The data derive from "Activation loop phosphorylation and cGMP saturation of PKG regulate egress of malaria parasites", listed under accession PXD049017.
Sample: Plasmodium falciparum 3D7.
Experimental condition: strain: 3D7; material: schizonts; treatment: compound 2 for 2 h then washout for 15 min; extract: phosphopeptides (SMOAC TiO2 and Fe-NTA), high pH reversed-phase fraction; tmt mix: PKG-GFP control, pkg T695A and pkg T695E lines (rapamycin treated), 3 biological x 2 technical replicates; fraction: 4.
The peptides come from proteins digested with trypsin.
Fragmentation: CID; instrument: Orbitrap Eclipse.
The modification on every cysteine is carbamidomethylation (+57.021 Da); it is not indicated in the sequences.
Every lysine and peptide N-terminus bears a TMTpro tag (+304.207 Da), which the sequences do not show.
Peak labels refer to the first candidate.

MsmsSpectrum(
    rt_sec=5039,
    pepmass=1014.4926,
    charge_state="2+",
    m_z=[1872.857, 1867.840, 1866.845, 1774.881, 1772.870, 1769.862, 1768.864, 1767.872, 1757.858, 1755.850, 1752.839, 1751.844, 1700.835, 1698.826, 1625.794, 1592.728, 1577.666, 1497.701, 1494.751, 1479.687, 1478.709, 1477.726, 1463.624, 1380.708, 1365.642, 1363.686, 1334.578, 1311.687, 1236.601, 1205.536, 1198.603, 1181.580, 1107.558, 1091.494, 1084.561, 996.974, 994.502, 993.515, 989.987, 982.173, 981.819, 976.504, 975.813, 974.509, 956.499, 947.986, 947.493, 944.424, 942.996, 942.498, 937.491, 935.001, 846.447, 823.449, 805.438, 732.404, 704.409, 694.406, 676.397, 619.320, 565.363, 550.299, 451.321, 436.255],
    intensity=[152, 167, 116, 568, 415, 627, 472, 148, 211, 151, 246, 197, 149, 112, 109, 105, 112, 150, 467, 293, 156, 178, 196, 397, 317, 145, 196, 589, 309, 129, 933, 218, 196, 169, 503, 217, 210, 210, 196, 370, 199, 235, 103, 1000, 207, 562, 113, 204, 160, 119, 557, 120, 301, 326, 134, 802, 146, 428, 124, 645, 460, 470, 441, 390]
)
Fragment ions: y(1) = 451.321, y(2) = 565.363, y(3) = 694.406, y(4) = 823.449, y(5) = 937.491, y(6) = 1084.561, y(7) = 1198.603, y(8) = 1311.687, y(10) = 1592.728, b(1) = 436.255, b(2) = 550.299, b(5) = 944.424, b(6) = 1091.494, b(7) = 1205.536, b(8) = 1334.578, b(9) = 1463.624, b(10) = 1577.666, y(3)-H2O = 676.397, y(4)-H2O = 805.438, y(7)-NH3 = 1181.580, y(9)-H3PO4 = 1380.708, y(10)-H3PO4 = 1494.751, b(3)-H3PO4 = 619.320, b(4)-H3PO4 = 732.404, b(5)-H3PO4 = 846.447, b(6)-H3PO4 = 993.515, b(7)-H3PO4 = 1107.558, b(8)-H3PO4 = 1236.601, b(9)-H3PO4 = 1365.642, b(10)-H3PO4 = 1479.687
Proposed sequence: MNS[Phospho]INFNEENK
Probability correct: 0.99
Molecular formula: C71[13C]14H137N18[15N]4O30PS
Share of listed intensity explained: 56%
Backbone bonds with an ion: 10 of 10
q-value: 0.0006
Protein: histone acetyltransferase (PF3D7_0823300, Q8IB67)
Measured neutral mass: 2026.971 Da
Order not fixed by the main ion series: none